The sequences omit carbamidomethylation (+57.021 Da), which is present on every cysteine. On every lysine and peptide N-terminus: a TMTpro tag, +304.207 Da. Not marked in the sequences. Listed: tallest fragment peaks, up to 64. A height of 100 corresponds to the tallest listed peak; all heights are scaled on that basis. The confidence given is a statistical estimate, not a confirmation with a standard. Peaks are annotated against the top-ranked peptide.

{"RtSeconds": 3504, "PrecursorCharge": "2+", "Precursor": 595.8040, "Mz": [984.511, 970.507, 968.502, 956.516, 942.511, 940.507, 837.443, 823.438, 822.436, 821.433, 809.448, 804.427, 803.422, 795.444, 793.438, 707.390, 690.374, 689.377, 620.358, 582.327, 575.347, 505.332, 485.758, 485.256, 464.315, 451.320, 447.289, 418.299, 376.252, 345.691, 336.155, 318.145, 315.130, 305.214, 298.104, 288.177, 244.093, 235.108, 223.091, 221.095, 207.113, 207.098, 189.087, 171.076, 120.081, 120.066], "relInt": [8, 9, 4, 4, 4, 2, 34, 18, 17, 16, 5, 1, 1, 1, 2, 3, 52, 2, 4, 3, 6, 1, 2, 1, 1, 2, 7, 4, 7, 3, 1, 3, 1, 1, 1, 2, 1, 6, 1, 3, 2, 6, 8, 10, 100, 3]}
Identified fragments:
120.066 y1
120.081 immonium F
189.087 y2-H2O
207.098 y2
207.113 internal FS-CO
235.108 internal FS
244.093 internal QD
305.214 cleaved tag
315.130 internal AQD
336.155 y3-H2O
376.252 b1
447.289 b2
575.347 b3
690.374 b4
809.448 a5
837.443 b5
956.516 a6
984.511 b6
Proposed peptide: AAQDFFST [very high, 99%]
Mods: only the fixed ones
Precursor error: -0.5 ppm
Backbone bonds with an ion: 7 of 7
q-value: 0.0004
Neutral mass: 1189.593 Da
Specificity: one end was not made by the enzyme

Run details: organism=Mus musculus. Proximity biotinylation with an Arl13b-TurboID knock-in mouse was used to map the proteome of primary cilia in brain and compare it with kidney cilia. Streptavidin-enriched biotinylated proteins from TurboID and control tissues were quantified by multiplexed TMTpro proteomics after high-pH fractionation. The sample: extract: streptavidin-enriched biotinylated proteins; fraction: fraction 5. Proteolysis: trypsin. MS2 fragmentation method: HCD.